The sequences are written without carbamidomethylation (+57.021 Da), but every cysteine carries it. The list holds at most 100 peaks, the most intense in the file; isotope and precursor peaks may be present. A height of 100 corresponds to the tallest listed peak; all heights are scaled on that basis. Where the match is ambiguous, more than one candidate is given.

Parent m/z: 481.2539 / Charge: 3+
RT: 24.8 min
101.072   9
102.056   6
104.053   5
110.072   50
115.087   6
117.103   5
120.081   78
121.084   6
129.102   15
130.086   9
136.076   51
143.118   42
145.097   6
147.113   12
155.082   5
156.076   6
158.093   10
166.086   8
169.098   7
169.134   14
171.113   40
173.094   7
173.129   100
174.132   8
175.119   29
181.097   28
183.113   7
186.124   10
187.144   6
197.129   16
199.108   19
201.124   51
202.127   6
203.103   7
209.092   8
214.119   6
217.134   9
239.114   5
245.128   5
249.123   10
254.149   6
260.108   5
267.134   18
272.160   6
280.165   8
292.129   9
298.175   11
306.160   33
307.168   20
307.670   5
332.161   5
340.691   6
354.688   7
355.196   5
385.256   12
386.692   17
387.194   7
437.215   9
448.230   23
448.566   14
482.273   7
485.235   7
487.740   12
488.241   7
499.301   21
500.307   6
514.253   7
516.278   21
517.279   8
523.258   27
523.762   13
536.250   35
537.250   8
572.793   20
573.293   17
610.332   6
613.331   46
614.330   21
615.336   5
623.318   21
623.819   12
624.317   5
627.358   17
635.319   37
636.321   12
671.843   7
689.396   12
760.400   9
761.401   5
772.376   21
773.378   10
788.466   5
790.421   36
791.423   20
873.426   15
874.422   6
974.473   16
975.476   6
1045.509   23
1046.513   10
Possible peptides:
1) VPTVATTHVTEMR	confident
Elemental formula: C61H104N18O20S
Error: +0.3 ppm
Share of listed intensity explained: 39%
Neutral mass: 1440.740 Da
Peptide ends: one end was not made by the enzyme
Labelled peaks:
102.06,immonium E
104.05,immonium M
110.07,immonium H
158.09,y1-NH3
169.13,a2
175.12,y1
197.13,b2
254.15,internal TVA-H2O
272.16,internal TVA
280.17,b3-H2O
298.18,b3
306.16,y2
386.69,y6^2+
387.19,y6^2+ M+1
437.22,y7^2+
448.23,y12^3+
448.57,y12^3+ M+1
487.74,y8^2+
488.24,y8^2+ M+1
514.25,y9-H2O^2+
523.26,y9^2+
523.76,y9^2+ M+1
536.25,y4
537.25,y4 M+1
572.79,y10^2+
573.29,y10^2+ M+1
623.32,y11^2+
623.82,y11^2+ M+1
624.32,y11^2+ M+2
635.32,y5
636.32,y5 M+1
671.84,y12^2+
772.38,y6
773.38,y6 M+1
873.43,y7
874.42,y7 M+1
974.47,y8
975.48,y8 M+1
1045.51,y9
1046.51,y9 M+1

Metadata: Protease used: trypsin. How were the ions fragmented? By HCD.